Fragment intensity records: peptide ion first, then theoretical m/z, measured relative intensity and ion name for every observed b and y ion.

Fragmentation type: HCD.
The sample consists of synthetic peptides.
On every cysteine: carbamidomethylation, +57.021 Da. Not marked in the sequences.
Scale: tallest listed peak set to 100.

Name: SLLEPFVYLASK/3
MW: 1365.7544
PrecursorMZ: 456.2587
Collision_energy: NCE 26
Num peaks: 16
147.113 32 y1+
201.123 40 b2+
234.145 28 y2+
291.168 27 y5++
305.182 36 y3+
314.207 23 b3+
418.266 35 y4+
443.250 29 b4+
462.763 47 y8++
540.303 17 b5+
581.329 100 y5+
680.398 25 y6+
687.371 54 b6+
786.440 36 b7+
924.519 13 y8+
949.503 13 b8+

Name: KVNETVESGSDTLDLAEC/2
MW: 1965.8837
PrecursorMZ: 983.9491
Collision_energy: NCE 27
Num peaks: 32
179.048 100 y1+
228.171 3 b2+
308.091 62 y2+
342.214 5 b3+
379.128 49 y3+
471.256 10 b4+
492.212 17 y4+
572.304 11 b5+
573.767 3 b11++
607.239 11 y5+
624.291 23 b12++
671.372 42 b6+
680.833 4 b13++
720.323 6 y6+
738.347 51 b14++
794.889 18 b15++
800.415 39 b7+
830.407 17 b16++
887.447 18 b8+
944.468 7 b9+
1023.430 2 y9+
1031.500 8 b10+
1080.451 4 y10+
1146.527 15 b11+
1167.483 5 y11+
1247.575 12 b12+
1296.526 4 y12+
1360.659 22 b13+
1475.686 36 b14+
1588.770 30 b15+
1659.807 34 b16+
1788.850 10 b17+

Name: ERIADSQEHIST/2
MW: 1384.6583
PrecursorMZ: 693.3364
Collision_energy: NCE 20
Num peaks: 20
207.098 2 y2+
286.151 1 b2+
320.182 2 y3+
399.235 1 b3+
457.241 5 y4+
470.272 2 b4+
533.749 48 b9++
585.299 18 b5+
586.283 6 y5+
590.291 100 b10++
628.815 7 y11++
633.807 50 b11++
672.331 1 b6+
800.390 4 b7+
801.374 13 y7+
916.401 2 y8+
929.432 7 b8+
987.438 1 y9+
1066.491 7 b9+
1100.522 1 y10+

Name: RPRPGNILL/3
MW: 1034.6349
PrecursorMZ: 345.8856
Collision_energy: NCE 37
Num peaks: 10
132.102 27 y1+
205.635 5 b3++
245.186 2 y2+
254.161 10 b2+
282.672 9 b5++
339.693 100 b6++
396.235 3 b7++
410.262 2 b3+
564.336 3 b5+
678.379 13 b6+

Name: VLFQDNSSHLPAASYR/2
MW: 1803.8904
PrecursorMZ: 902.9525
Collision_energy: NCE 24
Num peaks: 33
175.119 5 y1+
213.160 8 b2+
338.182 3 y2+
360.228 2 b3+
425.214 8 y3+
488.287 2 b4+
496.251 5 y4+
567.289 5 y5+
601.799 7 y11++
603.314 5 b5+
659.313 5 y12++
664.341 100 y6+
717.357 2 b6+
723.342 13 y13++
777.425 20 y7+
796.876 54 y14++
804.389 1 b7+
853.418 10 y15++
891.421 1 b8+
914.484 13 y8+
1001.516 10 y9+
1028.480 20 b9+
1088.548 9 y10+
1141.564 51 b10+
1202.591 11 y11+
1238.616 1 b11+
1309.654 4 b12+
1317.618 13 y12+
1380.691 5 b13+
1445.677 5 y13+
1467.723 2 b14+
1592.745 3 y14+
1630.786 2 b15+

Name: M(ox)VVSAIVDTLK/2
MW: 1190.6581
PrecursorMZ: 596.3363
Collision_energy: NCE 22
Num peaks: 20
147.113 3 y1+
247.111 81 b2+
260.197 2 y2+
346.180 77 b3+
361.245 5 y3+
423.750 1 y8++
433.212 9 b4+
473.284 2 y9++
476.271 8 y4+
504.249 6 b5+
575.340 15 y5+
617.333 6 b6+
688.424 19 y6+
716.401 3 b7+
759.461 22 y7+
831.428 2 b8+
846.493 94 y8+
932.476 1 b9+
945.562 100 y9+
1044.630 4 y10+